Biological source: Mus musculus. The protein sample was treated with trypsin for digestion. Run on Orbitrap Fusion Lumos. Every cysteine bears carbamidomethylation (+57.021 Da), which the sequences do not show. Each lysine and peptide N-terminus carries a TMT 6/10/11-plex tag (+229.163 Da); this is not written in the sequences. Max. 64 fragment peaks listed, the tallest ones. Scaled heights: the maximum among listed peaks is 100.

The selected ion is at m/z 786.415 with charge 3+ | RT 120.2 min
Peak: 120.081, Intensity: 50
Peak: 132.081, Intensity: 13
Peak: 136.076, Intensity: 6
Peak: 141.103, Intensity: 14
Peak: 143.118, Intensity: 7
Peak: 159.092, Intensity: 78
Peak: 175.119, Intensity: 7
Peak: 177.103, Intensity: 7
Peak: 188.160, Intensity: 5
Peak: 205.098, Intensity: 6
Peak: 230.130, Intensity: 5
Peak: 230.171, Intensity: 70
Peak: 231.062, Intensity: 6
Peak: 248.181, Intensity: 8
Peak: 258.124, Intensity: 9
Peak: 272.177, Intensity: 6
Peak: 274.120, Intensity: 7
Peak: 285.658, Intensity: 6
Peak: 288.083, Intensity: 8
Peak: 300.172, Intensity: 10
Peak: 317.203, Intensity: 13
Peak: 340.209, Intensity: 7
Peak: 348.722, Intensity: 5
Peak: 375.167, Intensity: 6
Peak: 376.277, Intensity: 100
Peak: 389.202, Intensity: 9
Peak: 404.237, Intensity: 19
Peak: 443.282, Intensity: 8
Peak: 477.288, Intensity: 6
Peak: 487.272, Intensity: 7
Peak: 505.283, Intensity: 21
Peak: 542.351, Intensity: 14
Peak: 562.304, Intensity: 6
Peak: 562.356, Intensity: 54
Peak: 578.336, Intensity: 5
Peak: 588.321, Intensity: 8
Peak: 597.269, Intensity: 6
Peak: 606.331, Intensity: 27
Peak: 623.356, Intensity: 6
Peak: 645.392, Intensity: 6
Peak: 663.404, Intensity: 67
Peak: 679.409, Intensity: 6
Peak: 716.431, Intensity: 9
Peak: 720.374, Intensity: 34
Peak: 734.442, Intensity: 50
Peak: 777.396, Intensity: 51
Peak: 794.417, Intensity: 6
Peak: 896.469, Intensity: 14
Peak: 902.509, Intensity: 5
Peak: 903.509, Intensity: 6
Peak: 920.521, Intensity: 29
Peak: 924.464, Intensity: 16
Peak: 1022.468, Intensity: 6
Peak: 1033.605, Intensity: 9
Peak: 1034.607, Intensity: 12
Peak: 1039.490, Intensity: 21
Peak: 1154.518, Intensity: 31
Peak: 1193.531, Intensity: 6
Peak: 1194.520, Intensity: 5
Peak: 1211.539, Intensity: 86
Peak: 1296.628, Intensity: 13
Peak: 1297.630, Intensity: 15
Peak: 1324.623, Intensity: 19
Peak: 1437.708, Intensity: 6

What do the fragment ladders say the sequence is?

Neutral mass 2356.223 Da (precursor m/z 786.415, 3+).

y series read C-terminus first; origin at water plus a proton (19.018):
y1 376.277: +357.259 = K(+229.16)
y2 562.356: +186.079 = W
y3 663.404: +101.048 = T
y4 734.442: +71.038 = A
y5 920.521: +186.079 = W
y6 1033.605: +113.084 = L/I
MH+ exceeds the last y ion by 1323.63, corresponding to a gap that this step does not resolve

b ions: N-terminus first, starting mass one proton (1.007):
b1 317.203: +316.196 = S with the terminal +229.16
b2 404.237: +87.034 = S
b3 505.283: +101.046 = T
b4 606.331: +101.048 = T
b5 720.374: +114.043 = N
b6 777.396: +57.022 = G
b7 924.464: +147.068 = F
b8 1039.490: +115.026 = D
b9 1154.518: +115.028 = D
b10 1211.539: +57.021 = G
b11 1324.623: +113.084 = L/I
b12 1437.708: +113.085 = L/I

Assigned peptide SSTTNGFDDGIIWATWK, theoretical mass 2356.211 Da. Note that the steps do not separate L from I.

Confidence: near certain, 99%
Annotated peaks: 376.277 = y1, 1211.539 = b10, 159.092 = imm(W), 230.171 = intact tag, 663.404 = y3, 562.356 = y2, 777.396 = b6, 120.081 = imm(F), 734.442 = y4, 720.374 = b5, 1154.518 = b9, 920.521 = y5, 606.331 = b4, 505.283 = b3, 1039.490 = b8, 404.237 = b2, 1324.623 = b11, 924.464 = b7, 1297.630 = a11 M+1, 896.469 = a7, 1296.628 = a11, 317.203 = b1, 300.172 = internal IW, 1033.605 = y6, 716.431 = y4-18, 258.124 = internal WA, 588.321 = b4-18, 288.083 = internal DDG, 487.272 = b3-18, 177.103 = internal GF-28, 231.062 = internal DD, 645.392 = y3-18, 272.177 = internal IW-28, 1022.468 = b8-17, 205.098 = internal GF, 477.288 = a3, 1193.531 = b10-18, 1437.708 = b12, 578.336 = a4, 230.130 = internal WA-28, 1194.520 = b10-17, 902.509 = y5-18